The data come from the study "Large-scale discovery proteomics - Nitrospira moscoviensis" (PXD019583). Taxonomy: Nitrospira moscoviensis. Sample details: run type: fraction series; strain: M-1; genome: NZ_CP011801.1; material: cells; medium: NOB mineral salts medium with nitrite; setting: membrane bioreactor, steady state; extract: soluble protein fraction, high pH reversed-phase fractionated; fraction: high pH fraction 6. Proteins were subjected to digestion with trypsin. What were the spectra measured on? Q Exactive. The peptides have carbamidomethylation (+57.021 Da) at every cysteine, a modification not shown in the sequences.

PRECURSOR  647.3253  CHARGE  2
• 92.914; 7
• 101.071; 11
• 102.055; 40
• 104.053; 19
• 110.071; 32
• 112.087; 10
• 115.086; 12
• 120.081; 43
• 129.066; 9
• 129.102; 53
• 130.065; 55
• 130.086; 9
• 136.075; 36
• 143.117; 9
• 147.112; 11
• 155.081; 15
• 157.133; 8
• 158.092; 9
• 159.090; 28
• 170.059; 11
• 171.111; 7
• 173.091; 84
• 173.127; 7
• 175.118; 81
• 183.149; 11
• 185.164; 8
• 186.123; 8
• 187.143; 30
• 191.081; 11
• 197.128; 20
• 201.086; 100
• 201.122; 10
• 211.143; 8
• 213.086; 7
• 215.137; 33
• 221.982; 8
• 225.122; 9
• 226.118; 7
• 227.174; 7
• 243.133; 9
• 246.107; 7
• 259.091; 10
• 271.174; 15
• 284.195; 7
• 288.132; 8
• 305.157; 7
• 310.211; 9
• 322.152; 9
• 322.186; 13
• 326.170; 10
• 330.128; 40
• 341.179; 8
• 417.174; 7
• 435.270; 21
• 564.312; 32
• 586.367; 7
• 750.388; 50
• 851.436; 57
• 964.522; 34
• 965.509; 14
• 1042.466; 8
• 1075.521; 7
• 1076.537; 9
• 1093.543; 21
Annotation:
102.055 Imm-E
112.087 Imm-R-NH3
120.081 Imm-F
158.092 y1-NH3
159.090 Imm-W
173.091 a2
175.118 y1
187.143 LT-CO internal
197.128 LT-H2O internal
201.086 b2
215.137 LT internal
225.122 EL-H2O internal
243.133 EL internal
259.091 EE internal
288.132 TW internal
305.157 y2-NH3
322.186 y2
330.128 b3
417.174 TWE internal
435.270 y3
564.312 y4
750.388 y5
851.436 y6
964.522 y7
1076.537 y8-NH3
ID: AEELTWEIFR, probability 99%
Molecular formula: C60H88N14O18
Calculated monoisotopic mass: 1292.6401 Da
Precursor error: -3.1 ppm
Matched intensity: 60%
Backbone bonds with an ion: 8 of 9
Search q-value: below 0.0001
Source protein: Phosphomethylpyrimidine synthase (thiC, A0A0K2G9W3)
Residues: 310-319
Residues whose order the peaks leave open: A1-E2